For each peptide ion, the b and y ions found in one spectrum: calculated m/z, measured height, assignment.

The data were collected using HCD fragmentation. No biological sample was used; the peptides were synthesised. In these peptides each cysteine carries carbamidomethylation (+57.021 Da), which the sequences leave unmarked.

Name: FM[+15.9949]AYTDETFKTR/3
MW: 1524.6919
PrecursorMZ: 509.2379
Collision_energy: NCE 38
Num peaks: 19
175.119 31 y1
202.634 2 y3++
276.167 56 y2
276.169 56 y4++
295.111 32 b2
326.692 13 y5++
366.148 12 b3
391.214 9 y6++
404.262 56 y3
448.727 14 y7++
499.251 32 y8++
551.330 71 y4
580.783 14 y9++
616.301 8 y10++
652.378 60 y5
781.420 58 y6
896.447 65 y7
997.495 100 y8
1160.558 17 y9

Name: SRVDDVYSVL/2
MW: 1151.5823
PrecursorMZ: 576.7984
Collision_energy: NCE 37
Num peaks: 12
132.102 16 y1
231.170 10 y2
244.140 3 b2
287.135 2 b5++
343.209 1 b3
458.236 14 b4
461.717 1 b8++
573.263 100 b5
672.331 59 b6
835.394 24 b7
922.427 27 b8
1021.495 3 b9

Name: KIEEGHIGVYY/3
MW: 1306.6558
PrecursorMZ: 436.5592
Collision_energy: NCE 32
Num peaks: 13
182.081 100 y1
242.186 6 b2
345.145 6 y2
347.680 49 b6++
371.229 3 b3
404.222 15 b7++
432.732 88 b8++
482.267 8 b9++
557.293 6 b5
694.352 64 b6
807.436 9 b7
864.457 13 b8
963.526 9 b9

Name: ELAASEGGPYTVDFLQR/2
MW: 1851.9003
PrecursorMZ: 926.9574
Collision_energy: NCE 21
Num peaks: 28
175.119 31 y1
243.134 21 b2
303.178 31 y2
314.171 50 b3
385.208 48 b4
416.262 28 y3
472.240 29 b5
563.330 37 y4
601.283 47 b6
658.304 20 b7
678.357 74 y5
691.341 6 y12++
715.326 33 b8
734.857 26 y13++
770.376 43 y14++
777.425 45 y6
805.894 48 y15++
878.473 41 y7
975.442 8 b10
1076.490 10 b11
1138.589 86 y9
1175.558 10 b12
1195.611 55 y10
1252.632 100 y11
1290.585 10 b13
1381.675 42 y12
1468.707 45 y13
1539.744 10 y14

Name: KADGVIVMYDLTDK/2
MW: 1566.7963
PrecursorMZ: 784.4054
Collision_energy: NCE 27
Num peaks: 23
147.113 29 y1
200.139 19 b2
262.140 23 y2
315.166 49 b3
363.187 20 y3
471.256 55 b5
476.271 37 y4
584.340 45 b6
591.298 8 y5
683.409 31 b7
754.362 26 y6
814.449 9 b8
885.402 52 y7
977.512 8 b9
984.471 77 y8
1092.539 36 b10
1097.555 100 y9
1196.623 9 y10
1205.623 9 b11
1253.645 43 y11
1368.672 41 y12
1421.698 20 b13
1439.709 31 y13

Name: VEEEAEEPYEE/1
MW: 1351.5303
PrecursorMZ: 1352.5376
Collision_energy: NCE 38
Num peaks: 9
148.060 15 y1
229.118 100 b2
277.103 17 y2
358.161 50 b3
440.166 15 y3
487.203 15 b4
537.219 27 y4
558.241 9 b5
687.283 2 b6

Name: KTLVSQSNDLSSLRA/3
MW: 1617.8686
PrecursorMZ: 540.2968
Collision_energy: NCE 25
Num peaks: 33
223.640 1 y4++
230.150 2 b2
246.156 2 y2
267.156 3 y5++
323.698 3 y6++
329.200 1 b6++
343.234 4 b3
359.240 5 y3
372.716 1 b7++
381.211 1 y7++
429.738 1 b8++
438.233 1 y8++
442.302 23 b4
446.272 25 y4
481.749 2 y9++
487.251 18 b9++
533.304 100 y5
543.793 3 b10++
545.778 1 y10++
587.309 3 b11++
589.294 4 y11++
638.828 1 y12++
646.388 16 y6
657.393 7 b6
695.370 1 y13++
744.425 4 b7
761.415 11 y7
765.418 1 b14++
858.468 3 b8
875.458 4 y8
962.490 4 y9
973.495 24 b9
1086.579 1 b10

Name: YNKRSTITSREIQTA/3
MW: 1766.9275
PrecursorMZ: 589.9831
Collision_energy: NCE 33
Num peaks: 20
136.074 47 immonium Y
191.103 32 y2
278.114 4 b2
375.698 2 b6++
432.240 8 b7++
432.245 8 y4
560.304 10 y10++
561.288 19 y5
604.331 3 b10++
668.852 21 b11++
717.389 5 y6
725.394 43 b12++
750.389 4 b6
789.423 100 b13++
802.939 9 y14++
804.421 6 y7
839.947 8 b14++
863.473 3 b7
905.469 10 y8
1018.553 3 y9

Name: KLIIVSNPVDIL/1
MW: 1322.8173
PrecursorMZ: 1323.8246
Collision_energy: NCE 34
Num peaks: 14
242.186 26 b2
245.186 3 y2
355.270 94 b3
360.213 4 y3
468.354 100 b4
556.334 60 y5
567.423 98 b5
654.455 70 b6
670.377 4 y6
768.498 83 b7
865.551 17 b8
964.619 16 b9
1079.646 54 b10
1192.730 23 b11

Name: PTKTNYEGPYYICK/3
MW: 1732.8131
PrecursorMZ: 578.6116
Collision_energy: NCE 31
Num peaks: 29
147.113 17 y1
199.108 11 b2
307.143 88 y2
327.203 10 b3
353.182 9 b6++
373.681 2 y5++
417.703 18 b7++
420.228 45 y3
422.207 66 y6++
446.214 9 b8++
450.718 17 y7++
494.740 4 b9++
542.293 11 b5
576.272 7 b10++
583.291 65 y4
705.357 13 b6
746.354 52 y5
768.364 7 y12++
794.361 5 b13++
818.887 16 y13++
834.399 13 b7
843.407 49 y6
891.421 19 b8
900.428 100 y7
1029.471 19 y8
1151.537 5 b10
1192.534 2 y9
1314.600 2 b11
1407.625 4 y11